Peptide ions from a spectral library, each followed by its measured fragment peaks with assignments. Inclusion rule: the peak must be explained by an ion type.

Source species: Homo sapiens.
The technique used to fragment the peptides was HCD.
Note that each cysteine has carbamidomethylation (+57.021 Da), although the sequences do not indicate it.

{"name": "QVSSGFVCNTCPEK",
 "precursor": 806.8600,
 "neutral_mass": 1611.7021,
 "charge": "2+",
 "mass_to_charge": [120.081, 129.102, 147.113, 187.108, 200.139, 210.123, 211.108, 216.096, 228.133, 298.138, 373.206, 442.196, 533.234, 634.285, 748.327, 797.847, 798.350, 908.357, 1007.429, 1154.487, 1211.512, 1298.544, 1385.581],
 "abundance": [8, 16, 11, 11, 100, 15, 13, 11, 44, 17, 48, 9, 17, 10, 12, 15, 33, 51, 41, 9, 12, 10, 72],
 "label": ["imm(F)", "y1-H2O+", "y1+", "int. VS", "a2+", "b2-H2O+", "b2-NH3+", "int. NT", "b2+", "b3-NH3+", "y3+", "b5-NH3+", "y4+", "y5+", "y6+", "precursor-H2O++", "precursor-NH3++", "y7+", "y8+", "y9+", "y10+", "y11+", "y12+"]}
Confidence in the match: 0.99

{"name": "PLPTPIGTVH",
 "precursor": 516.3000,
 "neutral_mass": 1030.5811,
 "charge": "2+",
 "mass_to_charge": [110.072, 156.077, 171.113, 183.150, 199.108, 211.145, 255.146, 312.181, 411.231, 413.212, 468.284, 623.354, 724.400, 803.438, 821.452],
 "abundance": [13, 29, 29, 100, 25, 32, 6, 47, 7, 13, 12, 93, 8, 9, 62],
 "label": ["imm(H)", "y1+", "int. IG", "a2+", "int. PT", "b2+", "y2+", "y6++", "y8++", "y4+", "int. PIGTV", "y6+", "y7+", "y8-H2O+", "y8+"]}
Confidence in the match: 0.99

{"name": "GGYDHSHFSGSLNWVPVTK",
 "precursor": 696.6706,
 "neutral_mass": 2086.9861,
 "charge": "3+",
 "mass_to_charge": [110.072, 120.081, 129.102, 130.086, 136.076, 147.113, 159.092, 169.134, 197.129, 225.099, 230.150, 248.161, 273.135, 298.176, 301.131, 377.650, 444.282, 451.183, 494.699, 514.204, 523.208, 530.202, 543.351, 557.722, 566.726, 567.233, 614.263, 623.270, 671.287, 680.288, 690.991, 726.298, 729.430, 736.283, 754.294, 773.330, 826.443, 843.477, 901.357, 956.552, 1100.624, 1114.443, 1359.579],
 "abundance": [7, 30, 11, 5, 21, 8, 24, 7, 11, 9, 5, 34, 3, 10, 6, 6, 100, 7, 7, 3, 10, 3, 18, 28, 18, 18, 9, 5, 7, 25, 3, 3, 14, 6, 17, 11, 3, 22, 9, 3, 7, 7, 9],
 "label": ["imm(H)", "imm(F)", "y1-H2O+", "y1-NH3+", "imm(Y)", "y1+", "imm(W)", "int. VP-CO", "int. VP", "int. HS", "y2-H2O+", "y2+", "int. NW-CO", "int. PVT", "int. NW", "b7++", "y4+", "b8++", "b9++", "b10-H2O++", "b10++", "b5+", "y5+", "b11-H2O++", "b11++", "b11++ 13C", "b12-H2O++", "b12++", "b13-H2O++", "b13++", "precursor-NH3+++", "a7+", "y6+", "b7-H2O+", "b7+", "b14++", "y7-NH3+", "y7+", "b8+", "y8+", "y10+", "b11-H2O+", "b13+"]}
Confidence in the match: 0.99

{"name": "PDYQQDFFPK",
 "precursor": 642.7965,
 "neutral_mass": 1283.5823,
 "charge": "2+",
 "mass_to_charge": [101.072, 120.081, 129.102, 130.087, 136.076, 147.113, 185.093, 213.087, 226.155, 244.093, 244.166, 257.124, 376.149, 391.236, 504.204, 538.305, 632.258, 653.326, 729.282, 781.389, 909.442, 1072.503, 1187.525],
 "abundance": [6, 49, 31, 7, 44, 23, 39, 67, 10, 5, 100, 5, 10, 10, 8, 9, 7, 7, 8, 11, 6, 20, 23],
 "label": ["imm(Q)", "imm(F)", "y1-H2O+", "y1-NH3+", "imm(Y)", "y1+", "a2+", "b2+", "y2-H2O+", "int. QD", "y2+", "int. QQ", "b3+", "y3+", "b4+", "y4+", "b5+", "y5+", "b6-H2O+", "y6+", "y7+", "y8+", "y9+"]}
Confidence in the match: 0.99